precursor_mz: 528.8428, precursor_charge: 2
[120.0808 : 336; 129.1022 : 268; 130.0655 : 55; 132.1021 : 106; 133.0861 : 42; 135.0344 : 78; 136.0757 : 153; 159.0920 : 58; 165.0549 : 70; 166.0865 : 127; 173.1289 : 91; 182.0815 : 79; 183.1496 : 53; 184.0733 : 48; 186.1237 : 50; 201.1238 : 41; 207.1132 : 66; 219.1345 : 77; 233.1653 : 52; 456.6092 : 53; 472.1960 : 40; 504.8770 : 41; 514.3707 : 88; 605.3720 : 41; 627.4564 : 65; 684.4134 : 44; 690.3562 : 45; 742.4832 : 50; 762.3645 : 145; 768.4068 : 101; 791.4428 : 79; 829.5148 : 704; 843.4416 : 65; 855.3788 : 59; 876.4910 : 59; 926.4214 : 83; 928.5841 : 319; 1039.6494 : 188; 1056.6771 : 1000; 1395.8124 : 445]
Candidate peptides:
1. KVSDILLRL 0.99
PTMs: none
Monoisotopic mass: 1055.6703 Da
Precursor mass error: +0.7 ppm
Explained intensity: 42%
Backbone bonds with an ion: 6 of 8
Protein: E3 ubiquitin-protein ligase DZIP3 (DZIP3, Q86Y13)
Location: 532-540
Species: Homo sapiens
Fragment matches: 132.1021 y1 | 514.3707 y4 | 627.4564 y5 | 742.4832 y6 | 829.5148 y7 | 928.5841 y8 | 1056.6771 parent

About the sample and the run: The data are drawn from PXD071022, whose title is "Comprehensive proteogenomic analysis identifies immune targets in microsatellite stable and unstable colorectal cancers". Sample from Homo sapiens. Recorded for this sample: material: primary tumor tissue (colon); clinical group: gastrointestinal stromal tumor; extract: HLA class I peptides (W6/32 immunoprecipitation). The peptides were measured without protease digestion. The mass spectrometer was Orbitrap Ascend.